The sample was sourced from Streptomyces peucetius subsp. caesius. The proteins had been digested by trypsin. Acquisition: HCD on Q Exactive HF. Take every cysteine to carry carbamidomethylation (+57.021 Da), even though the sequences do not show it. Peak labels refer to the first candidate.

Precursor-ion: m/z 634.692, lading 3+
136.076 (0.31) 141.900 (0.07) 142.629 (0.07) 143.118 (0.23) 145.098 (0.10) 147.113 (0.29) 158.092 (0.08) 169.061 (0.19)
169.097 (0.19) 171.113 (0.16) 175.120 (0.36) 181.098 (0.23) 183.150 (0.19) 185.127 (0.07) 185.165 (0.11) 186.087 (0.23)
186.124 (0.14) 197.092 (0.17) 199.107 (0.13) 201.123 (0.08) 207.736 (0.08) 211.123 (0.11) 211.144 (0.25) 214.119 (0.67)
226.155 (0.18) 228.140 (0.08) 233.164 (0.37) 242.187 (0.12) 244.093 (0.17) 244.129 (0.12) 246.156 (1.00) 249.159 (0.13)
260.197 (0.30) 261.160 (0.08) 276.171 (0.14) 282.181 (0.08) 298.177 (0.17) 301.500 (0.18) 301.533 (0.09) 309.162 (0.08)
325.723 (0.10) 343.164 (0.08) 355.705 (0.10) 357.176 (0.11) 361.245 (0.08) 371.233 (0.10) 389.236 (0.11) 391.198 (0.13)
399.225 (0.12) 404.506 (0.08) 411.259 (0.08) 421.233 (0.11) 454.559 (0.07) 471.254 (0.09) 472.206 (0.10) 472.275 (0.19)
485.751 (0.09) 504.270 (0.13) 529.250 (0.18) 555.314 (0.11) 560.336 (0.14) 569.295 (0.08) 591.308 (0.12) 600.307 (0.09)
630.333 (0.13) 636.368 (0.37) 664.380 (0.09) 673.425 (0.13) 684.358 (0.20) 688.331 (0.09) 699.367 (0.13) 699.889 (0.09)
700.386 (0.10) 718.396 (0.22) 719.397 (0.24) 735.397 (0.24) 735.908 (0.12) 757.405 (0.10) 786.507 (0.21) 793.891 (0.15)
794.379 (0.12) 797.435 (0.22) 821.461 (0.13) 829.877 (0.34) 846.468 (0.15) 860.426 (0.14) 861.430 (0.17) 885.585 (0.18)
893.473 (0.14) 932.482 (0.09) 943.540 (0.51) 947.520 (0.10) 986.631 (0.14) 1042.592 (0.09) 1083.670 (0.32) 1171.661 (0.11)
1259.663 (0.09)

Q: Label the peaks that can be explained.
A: y1 +K at 147.113 | y2 +L at 260.197 | y3 +E at 389.236 | y4 +D at 504.270 | y6 +TI at 718.396 | y8 +PK at 943.540 | y8++ at 472.275 | y10 +EV at 1171.661 | y12++ +GV at 664.380 | y13++ +A at 699.889 | y15++ +KD at 821.461 | b2 +IF at 261.160 | b14++ at 757.405 | y2-H2O at 242.187 | y3-H2O at 371.233 | y6-H2O at 700.386 | b3-H2O++ at 186.124 | b4-NH3++ at 244.129 | b9-H2O++ at 471.254 | a2 at 233.164 | internal DAG at 244.093 | internal DAGV at 343.164 | internal AGVE at 357.176 | internal FKD at 391.198 | internal PKTID at 555.314 | internal PKTIDE at 684.358

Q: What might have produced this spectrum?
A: IFKDAGVEVPKTIDELK - 0.99

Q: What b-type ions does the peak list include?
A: b2 and b14.

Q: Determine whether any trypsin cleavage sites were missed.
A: Missed after K3 and K11; count 2.

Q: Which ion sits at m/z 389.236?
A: That's y3 at m/z 389.236, in other words the last 3 residues (ELK), charge 1+.

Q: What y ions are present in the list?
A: y1, y2, y3, y4, y6, y8, y10, y12, y13 and y15.